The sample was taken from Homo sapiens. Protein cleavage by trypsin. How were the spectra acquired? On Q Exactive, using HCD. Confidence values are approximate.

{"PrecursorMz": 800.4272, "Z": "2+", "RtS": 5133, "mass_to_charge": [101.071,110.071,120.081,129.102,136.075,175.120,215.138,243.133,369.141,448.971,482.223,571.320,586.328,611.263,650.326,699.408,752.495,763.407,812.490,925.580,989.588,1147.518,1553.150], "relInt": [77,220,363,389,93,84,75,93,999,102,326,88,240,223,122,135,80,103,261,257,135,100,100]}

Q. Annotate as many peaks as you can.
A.
| m/z | ion |
|---|---|
| 175.120 | y1 |
| 650.326 | y5 |
| 763.407 | y6 |
| 989.588 | y8 |
| 369.141 | b3 |
| 482.223 | b4 |
| 611.263 | b5 |
| 586.328 | y5-64 |
| 699.408 | y6-64 |
| 925.580 | y8-64 |
| 215.138 | IT internal |
| 243.133 | LE internal |
| 101.071 | Imm-Q |

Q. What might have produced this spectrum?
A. [-17.0265]-QEQLELLITNLM[+15.9949]R (prob. 0.99)

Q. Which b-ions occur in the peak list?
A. b3, b4 and b5.

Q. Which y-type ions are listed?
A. y1, y5, y6 and y8.

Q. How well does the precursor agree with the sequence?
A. The calculated m/z comes out at 800.4242, for an error of +3.8 ppm.

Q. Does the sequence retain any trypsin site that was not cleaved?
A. No site was missed.